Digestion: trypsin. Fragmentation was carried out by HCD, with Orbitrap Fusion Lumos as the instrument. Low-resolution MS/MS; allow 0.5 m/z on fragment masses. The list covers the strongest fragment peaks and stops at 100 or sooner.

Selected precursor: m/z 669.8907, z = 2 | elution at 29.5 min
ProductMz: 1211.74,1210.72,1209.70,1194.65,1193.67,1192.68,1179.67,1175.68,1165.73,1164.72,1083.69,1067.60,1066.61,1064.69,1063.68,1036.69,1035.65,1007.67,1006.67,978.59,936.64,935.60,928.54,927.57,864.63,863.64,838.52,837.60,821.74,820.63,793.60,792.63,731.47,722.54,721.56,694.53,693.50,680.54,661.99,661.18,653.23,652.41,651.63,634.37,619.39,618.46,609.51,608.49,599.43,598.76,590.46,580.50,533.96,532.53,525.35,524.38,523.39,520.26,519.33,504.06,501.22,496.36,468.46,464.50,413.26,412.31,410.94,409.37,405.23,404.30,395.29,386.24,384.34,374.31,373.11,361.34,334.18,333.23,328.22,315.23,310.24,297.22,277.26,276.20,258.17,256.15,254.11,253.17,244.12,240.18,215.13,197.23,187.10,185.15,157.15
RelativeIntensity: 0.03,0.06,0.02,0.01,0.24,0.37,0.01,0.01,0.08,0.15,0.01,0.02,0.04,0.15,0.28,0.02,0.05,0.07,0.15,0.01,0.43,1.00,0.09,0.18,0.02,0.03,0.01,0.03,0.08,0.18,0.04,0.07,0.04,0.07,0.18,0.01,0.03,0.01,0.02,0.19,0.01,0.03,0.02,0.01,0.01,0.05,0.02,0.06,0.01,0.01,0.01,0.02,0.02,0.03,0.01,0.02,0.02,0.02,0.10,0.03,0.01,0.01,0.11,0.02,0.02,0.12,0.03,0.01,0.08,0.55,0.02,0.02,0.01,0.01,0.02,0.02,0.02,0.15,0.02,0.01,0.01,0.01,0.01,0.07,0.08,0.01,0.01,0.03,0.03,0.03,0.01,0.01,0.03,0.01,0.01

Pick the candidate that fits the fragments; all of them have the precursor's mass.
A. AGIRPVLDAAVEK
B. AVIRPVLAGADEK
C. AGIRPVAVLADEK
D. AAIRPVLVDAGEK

Option D.

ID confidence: very high
Peak assignments:
m/z 258.17: y2-H2O
m/z 276.20: y2
m/z 333.23: y3
m/z 386.24: y4-H2O
m/z 404.30: y4
m/z 405.23: y4 iso1
m/z 412.31: b4
m/z 413.26: b4 iso1
m/z 464.50: y9++
m/z 468.46: b9++
m/z 519.33: y5
m/z 520.26: y5 iso1
m/z 580.50: a6
m/z 608.49: b6
m/z 609.51: b6 iso1
m/z 618.46: y6
m/z 619.39: y6 iso1
m/z 661.18: p-H2O++
m/z 693.50: a7
m/z 721.56: b7
m/z 722.54: b7 iso1
m/z 731.47: y7
m/z 792.63: a8
m/z 820.63: b8
m/z 821.74: b8 iso1
m/z 927.57: y9
m/z 928.54: y9 iso1
m/z 935.60: b9
m/z 936.64: b9 iso1
m/z 1006.67: b10
m/z 1007.67: b10 iso1
m/z 1035.65: a11
m/z 1063.68: b11
m/z 1064.69: b11 iso1
m/z 1066.61: y10-NH3
m/z 1067.60: y10-NH3 iso1
m/z 1164.72: a12
m/z 1192.68: b12
m/z 1193.67: b12 iso1